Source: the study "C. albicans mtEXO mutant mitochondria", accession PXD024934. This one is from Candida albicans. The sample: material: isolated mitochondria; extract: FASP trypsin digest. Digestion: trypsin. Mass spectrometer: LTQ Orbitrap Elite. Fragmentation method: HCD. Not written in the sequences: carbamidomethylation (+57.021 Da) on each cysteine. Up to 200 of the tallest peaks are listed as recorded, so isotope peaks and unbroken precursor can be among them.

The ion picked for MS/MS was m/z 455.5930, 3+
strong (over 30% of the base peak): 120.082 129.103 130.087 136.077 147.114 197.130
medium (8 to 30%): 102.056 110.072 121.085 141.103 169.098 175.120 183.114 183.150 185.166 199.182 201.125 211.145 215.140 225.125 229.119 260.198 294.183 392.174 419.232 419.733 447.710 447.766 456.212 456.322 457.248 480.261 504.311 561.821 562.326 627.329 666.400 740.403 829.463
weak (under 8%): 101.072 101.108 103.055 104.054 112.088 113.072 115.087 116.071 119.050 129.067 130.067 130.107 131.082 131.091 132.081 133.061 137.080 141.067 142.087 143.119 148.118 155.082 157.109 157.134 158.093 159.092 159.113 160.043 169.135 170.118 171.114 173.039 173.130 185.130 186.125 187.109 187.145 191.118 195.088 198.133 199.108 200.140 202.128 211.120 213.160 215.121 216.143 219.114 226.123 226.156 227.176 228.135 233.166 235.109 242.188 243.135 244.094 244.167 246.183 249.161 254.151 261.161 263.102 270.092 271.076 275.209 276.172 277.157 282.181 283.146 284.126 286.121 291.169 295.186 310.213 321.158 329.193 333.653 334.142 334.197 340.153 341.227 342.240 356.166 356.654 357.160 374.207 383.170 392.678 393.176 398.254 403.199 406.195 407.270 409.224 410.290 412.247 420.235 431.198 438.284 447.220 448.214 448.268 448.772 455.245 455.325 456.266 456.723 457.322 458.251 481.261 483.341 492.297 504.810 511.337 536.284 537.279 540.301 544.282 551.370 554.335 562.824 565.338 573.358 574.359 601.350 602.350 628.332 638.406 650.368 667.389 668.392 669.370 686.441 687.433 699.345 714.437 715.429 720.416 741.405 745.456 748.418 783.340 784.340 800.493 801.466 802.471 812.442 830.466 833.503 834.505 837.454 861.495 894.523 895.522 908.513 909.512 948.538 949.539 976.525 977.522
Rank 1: ELDLARPIYFK
Conf.: 99%
Molecular formula: C65H101N15O17; Calculated mass: 1363.7500 Da; Matched intensity: 40%; Backbone bonds with an ion: 8 of 10; Protein: S-adenosylmethionine synthase (SAM2, A0A1D8PF68); Residues: 353-363; Taxon: Candida albicans; Observed mass: 1363.757 Da
What each peak is: K immonium = 101.108, a1 = 102.056, R-NH3 immonium = 112.088, F immonium = 120.082, F immonium iso1 = 121.085, y1-H2O = 129.103, y1-NH3 = 130.087, y1-H2O iso1 = 130.107, y1-NH3 iso1 = 131.091, Y immonium = 136.077, Y immonium iso1 = 137.080, y1 = 147.114, y1 iso1 = 148.118, a2 = 215.140, a2 iso1 = 216.143, b2-H2O = 225.125, b2 = 243.135, y2-H2O = 276.172, y2-NH3 = 277.157, y2 = 294.183, y2 iso1 = 295.186, y5^2+ = 334.197, b3-H2O = 340.153, internal PIY = 374.207, y6^2+ = 412.247, internal LARP = 438.284, y7^2+ = 447.766, y7^2+ iso1 = 448.268, y7^2+ iso2 = 448.772, y3 = 457.248, y3 iso1 = 458.251, y8^2+ = 504.311, y8^2+ iso1 = 504.810, y9^2+ = 561.821, y9^2+ iso1 = 562.326, y9^2+ iso2 = 562.824, y5 = 667.389, y5 iso1 = 668.392, y7 = 894.523, y7 iso1 = 895.522
Looks chimeric with: APADFLFK, charge 2, m/z 454.75; its peaks: b2 = 169.098, y3 = 407.270, y4 = 554.335, y6 = 740.403, y7 = 837.454